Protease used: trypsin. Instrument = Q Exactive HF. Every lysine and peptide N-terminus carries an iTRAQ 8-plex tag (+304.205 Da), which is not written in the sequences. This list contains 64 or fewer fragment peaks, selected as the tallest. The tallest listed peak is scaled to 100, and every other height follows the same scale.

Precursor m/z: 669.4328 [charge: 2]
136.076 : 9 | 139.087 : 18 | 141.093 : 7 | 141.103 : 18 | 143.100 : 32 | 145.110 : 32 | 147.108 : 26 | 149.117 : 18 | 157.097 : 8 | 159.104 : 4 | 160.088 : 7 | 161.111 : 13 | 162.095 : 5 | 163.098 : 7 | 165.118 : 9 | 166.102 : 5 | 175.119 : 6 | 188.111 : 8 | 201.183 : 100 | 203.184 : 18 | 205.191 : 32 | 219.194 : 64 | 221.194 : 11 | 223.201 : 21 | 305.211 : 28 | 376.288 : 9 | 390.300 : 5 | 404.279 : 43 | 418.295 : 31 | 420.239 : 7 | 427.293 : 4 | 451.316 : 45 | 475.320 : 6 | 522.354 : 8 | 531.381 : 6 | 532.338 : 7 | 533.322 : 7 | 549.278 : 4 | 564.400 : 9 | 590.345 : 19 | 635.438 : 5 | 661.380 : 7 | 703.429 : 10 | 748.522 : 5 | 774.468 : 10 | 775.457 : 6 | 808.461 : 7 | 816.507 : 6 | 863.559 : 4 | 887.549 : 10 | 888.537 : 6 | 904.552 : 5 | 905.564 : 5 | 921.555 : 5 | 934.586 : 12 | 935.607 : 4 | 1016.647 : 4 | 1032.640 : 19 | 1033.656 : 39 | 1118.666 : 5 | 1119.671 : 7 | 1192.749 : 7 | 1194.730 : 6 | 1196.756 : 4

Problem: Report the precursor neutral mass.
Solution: 1336.851 Da, i.e. (m/z − 1.00728) × 2.

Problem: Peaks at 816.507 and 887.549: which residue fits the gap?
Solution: Observed difference: 71.042. Matching residue: alanine (A). Residue mass: 71.037.

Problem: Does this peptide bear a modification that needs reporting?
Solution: Negative.

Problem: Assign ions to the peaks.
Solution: y_1 +K (451.316) | y_2 +A (522.354) | y_3 +I (635.438) | y_4 +I (748.522) | y_6 +AD (934.586) | b_1 +V (404.279) | b_2 +A (475.320) | b_3 +D (590.345) | b_4 +I (703.429) | b_5 +I (816.507) | b_6 +A (887.549) | a_1 (376.288) | tag ion (305.211)

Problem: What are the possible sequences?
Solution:
#1 VADIIAK [0.98]

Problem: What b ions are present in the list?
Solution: b1, b2, b3, b4, b5 and b6.

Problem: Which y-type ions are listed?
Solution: y1, y2, y3, y4 and y6.

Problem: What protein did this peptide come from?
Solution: Heat shock protein 4 like (A0A3Q1F2A3), residues 762 to 768; the same sequence is also encoded elsewhere (other genes: 1).